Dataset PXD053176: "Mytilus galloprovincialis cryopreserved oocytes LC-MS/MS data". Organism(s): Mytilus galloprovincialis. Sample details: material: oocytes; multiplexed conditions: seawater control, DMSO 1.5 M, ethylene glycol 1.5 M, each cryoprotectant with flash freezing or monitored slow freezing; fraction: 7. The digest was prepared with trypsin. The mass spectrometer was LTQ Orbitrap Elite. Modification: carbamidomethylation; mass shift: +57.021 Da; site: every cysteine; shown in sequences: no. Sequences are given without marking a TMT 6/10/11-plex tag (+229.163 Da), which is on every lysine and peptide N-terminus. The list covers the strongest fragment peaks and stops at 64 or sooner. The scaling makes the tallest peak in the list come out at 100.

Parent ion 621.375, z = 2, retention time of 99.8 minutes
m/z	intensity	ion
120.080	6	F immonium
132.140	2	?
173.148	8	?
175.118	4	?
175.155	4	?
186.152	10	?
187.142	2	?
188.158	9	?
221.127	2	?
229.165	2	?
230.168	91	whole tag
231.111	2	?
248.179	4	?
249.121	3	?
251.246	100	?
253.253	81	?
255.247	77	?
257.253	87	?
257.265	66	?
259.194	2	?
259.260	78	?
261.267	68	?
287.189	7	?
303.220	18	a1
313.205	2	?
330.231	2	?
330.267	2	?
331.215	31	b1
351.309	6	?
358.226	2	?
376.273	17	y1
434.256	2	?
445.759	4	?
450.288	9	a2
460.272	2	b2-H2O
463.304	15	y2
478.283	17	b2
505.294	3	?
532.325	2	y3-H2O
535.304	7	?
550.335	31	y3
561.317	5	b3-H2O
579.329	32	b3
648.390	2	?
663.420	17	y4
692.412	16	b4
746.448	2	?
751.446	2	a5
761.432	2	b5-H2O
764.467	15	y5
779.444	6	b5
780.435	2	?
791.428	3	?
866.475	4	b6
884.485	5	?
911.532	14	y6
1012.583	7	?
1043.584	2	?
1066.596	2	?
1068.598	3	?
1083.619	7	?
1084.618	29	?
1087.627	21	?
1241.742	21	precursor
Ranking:
1. TFTLSSK: 99%
Monoisotopic mass: 1240.7433 Da; Intensity explained: 34%; Bond coverage: 6 of 6; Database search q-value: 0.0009; Observed mass: 1240.735 Da; Order taken from the database: none